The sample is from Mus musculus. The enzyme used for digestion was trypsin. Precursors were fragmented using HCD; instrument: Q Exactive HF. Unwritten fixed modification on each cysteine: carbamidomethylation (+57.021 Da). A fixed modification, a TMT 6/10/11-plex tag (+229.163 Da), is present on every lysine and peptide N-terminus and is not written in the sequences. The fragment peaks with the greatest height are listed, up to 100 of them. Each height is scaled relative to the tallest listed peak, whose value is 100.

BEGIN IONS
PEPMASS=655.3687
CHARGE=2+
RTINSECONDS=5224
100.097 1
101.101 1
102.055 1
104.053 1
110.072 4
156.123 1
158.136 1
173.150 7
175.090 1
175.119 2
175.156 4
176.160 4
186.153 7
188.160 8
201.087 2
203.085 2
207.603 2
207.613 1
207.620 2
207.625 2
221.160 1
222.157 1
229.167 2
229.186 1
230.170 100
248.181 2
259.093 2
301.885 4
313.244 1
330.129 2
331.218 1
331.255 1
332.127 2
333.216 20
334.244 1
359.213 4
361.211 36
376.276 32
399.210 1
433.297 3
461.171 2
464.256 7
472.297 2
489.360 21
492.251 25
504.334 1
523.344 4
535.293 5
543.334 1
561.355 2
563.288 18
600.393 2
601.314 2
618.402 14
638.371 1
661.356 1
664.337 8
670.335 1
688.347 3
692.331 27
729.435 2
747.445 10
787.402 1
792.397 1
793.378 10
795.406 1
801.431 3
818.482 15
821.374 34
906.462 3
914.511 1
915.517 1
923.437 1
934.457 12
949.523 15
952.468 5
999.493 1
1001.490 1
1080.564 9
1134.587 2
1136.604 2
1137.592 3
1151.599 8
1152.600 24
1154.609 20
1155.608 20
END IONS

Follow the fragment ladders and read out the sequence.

The precursor has m/z 655.3687 and charge 2+, which gives a neutral mass of 1308.723 Da.

y ions: C-terminus first, starting mass water plus a proton (19.018):
y1 376.276: +357.258 = K(+229.16)
y2 489.360: +113.084 = L/I
y3 618.402: +129.042 = E
y4 747.445: +129.043 = E
y5 818.482: +71.037 = A
y6 949.523: +131.041 = M
Last y ion to MH+: 360.21 = M with the terminal +229.16

b series read N-terminus first; origin at a proton (1.007):
b1 361.211: +360.204 = M with the terminal +229.16
b2 492.251: +131.040 = M
b3 563.288: +71.037 = A
b4 692.331: +129.043 = E
b5 821.374: +129.043 = E
b6 934.457: +113.083 = L/I
The last b ion falls 357.26 short of MH+ minus water, which corresponds to K(+229.16)

So the match is MMAEELK, and its mass works out to 1308.719 Da. Caveat: nothing in these steps tells L from I.

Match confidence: almost certain, 99%
What each peak is: {"376.276": "y1", "489.360": "y2", "618.402": "y3", "747.445": "y4", "818.482": "y5", "949.523": "y6", "361.211": "b1", "492.251": "b2", "563.288": "b3", "692.331": "b4", "821.374": "b5", "934.457": "b6", "600.393": "y3-H2O", "729.435": "y4-H2O", "333.216": "a1", "464.256": "a2", "535.293": "a3", "664.337": "a4", "793.378": "a5", "906.462": "a6", "175.090": "int. MA-CO", "201.087": "int. AE", "203.085": "int. MA", "259.093": "int. EE", "330.129": "int. AEE", "332.127": "int. MAE", "461.171": "int. MAEE", "102.055": "E immonium", "104.053": "M immonium", "230.170": "cleaved tag"}